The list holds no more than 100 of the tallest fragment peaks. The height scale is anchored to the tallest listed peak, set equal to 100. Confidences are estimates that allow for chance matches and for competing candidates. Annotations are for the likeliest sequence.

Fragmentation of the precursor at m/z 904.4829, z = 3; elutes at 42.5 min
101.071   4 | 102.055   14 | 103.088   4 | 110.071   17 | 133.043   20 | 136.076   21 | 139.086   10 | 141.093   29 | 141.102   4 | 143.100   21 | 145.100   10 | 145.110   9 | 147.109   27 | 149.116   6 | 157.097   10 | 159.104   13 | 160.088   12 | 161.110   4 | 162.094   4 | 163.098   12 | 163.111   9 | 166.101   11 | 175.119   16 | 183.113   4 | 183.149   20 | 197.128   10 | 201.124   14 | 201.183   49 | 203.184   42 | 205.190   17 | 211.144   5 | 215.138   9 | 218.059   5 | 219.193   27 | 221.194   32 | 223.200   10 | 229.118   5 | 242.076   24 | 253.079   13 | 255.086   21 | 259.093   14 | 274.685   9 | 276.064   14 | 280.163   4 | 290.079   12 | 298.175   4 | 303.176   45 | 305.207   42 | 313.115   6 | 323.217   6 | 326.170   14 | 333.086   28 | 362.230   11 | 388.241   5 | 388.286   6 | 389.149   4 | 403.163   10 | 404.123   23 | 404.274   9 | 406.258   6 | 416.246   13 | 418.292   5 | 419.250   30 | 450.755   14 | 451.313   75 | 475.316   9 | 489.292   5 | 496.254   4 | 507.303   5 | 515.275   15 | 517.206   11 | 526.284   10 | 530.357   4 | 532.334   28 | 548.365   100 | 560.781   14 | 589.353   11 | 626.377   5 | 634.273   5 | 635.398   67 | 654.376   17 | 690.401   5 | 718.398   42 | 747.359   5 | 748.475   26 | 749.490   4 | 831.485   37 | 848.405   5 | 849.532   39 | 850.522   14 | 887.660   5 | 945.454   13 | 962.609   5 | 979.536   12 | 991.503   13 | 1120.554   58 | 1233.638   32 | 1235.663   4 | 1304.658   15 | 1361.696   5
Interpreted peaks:
ion	m/z
y2	548.365
y1	451.313
y3	635.398
b7	1120.554
b4	718.398
cleaved tag	305.207
y5	849.532
b5	831.485
b8	1233.638
b1	419.250
int. GC[Carbamidomethyl]D	333.086
b2	532.334
y4	748.475
int. AGC[Carbamidomethyl]D	404.123
imm(C(cam))	133.043
b9	1304.658
imm(E)	102.055
b6	991.503
b3	589.353
int. EIC[Carbamidomethyl]	403.163
y2^2+	274.685
a4	690.401
b10	1361.696
y6	962.609
y2-H2O	530.357
int. ISP	298.175
int. ISP-H2O	280.163
Rank 1: [iTRAQ8plex]-NIGEIC[Carbamidomethyl]ELAGC[Carbamidomethyl]DLLTISPK[iTRAQ8plex] [almost certain]
Modified residues: an iTRAQ 8-plex tag on the N-terminus, carbamidomethylation on C6, carbamidomethylation on C11 and an iTRAQ 8-plex tag on K19
Theoretical neutral mass: 2710.4495 Da
Error: -8.3 ppm
Intensity explained: 45%
Bond coverage: 16 of 18
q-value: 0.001
Source protein: Transaldolase (tal, B0JSK1)
Organism: Microcystis aeruginosa
Measured neutral mass: 2710.427 Da
Residues whose order the peaks leave open: C11-L13

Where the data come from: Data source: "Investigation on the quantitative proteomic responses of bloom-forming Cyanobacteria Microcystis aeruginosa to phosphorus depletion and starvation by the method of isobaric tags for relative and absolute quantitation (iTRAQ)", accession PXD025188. Sampled organism(s): Microcystis aeruginosa. The sample: strain: FACHB-905; material: cells; medium: BG-11 with varied phosphorus; time: 7 days; mixed conditions: phosphorus 5.4 mg/L (2 replicates), 0.054 mg/L (3 replicates), 0 mg/L (3 replicates); fraction: SCX fraction 7. Digestion of the proteins employed trypsin. Acquired on Q Exactive HF with HCD.